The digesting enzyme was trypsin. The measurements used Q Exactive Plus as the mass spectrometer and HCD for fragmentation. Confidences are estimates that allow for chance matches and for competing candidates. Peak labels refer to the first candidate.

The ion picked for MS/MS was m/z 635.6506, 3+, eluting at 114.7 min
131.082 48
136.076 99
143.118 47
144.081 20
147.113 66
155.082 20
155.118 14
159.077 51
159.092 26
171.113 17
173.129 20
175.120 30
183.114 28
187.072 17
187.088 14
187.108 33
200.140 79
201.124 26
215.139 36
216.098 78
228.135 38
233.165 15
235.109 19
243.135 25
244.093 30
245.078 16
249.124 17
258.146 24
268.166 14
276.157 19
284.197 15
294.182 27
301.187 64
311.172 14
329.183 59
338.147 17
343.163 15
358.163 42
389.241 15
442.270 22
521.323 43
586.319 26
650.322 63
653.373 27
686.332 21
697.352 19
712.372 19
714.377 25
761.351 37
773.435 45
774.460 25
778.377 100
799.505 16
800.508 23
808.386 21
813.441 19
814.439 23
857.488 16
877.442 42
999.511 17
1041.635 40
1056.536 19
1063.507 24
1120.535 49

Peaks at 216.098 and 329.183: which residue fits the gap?
A difference of 113.085 is observed; it matches leucine or isoleucine (L/I), residue mass 113.084.

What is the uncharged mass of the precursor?
Neutral mass = 3 × (m/z − 1.00728) = 1903.930 Da.

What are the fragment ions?
- 131.082: a2
- 147.113: y1
- 159.077: b2
- 216.098: b3
- 244.093: internal-GGE
- 258.146: y2-H2O
- 276.157: y2
- 284.197: internal-GII
- 301.187: a4
- 311.172: b4-H2O
- 329.183: b4
- 343.163: internal-VGGE
- 358.163: internal-IED
- 389.241: y3
- 442.270: b5
- 586.319: y5-CH4SO
- 650.322: y5
- 686.332: b7
- 714.377: y6-CH4SO
- 761.351: y6-NH3
- 778.377: y6
- 877.442: y7
- 999.511: y9-CH4SO
- 1056.536: y10-CH4SO
- 1063.507: y9
- 1120.535: y10

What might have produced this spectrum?
SAGIIEDVGGEVQNM[+15.9949]LEK [0.99]

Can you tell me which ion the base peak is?
The m/z 778.377 peak is y6, meaning the last 6 residues (QNMLEK), charge 1+.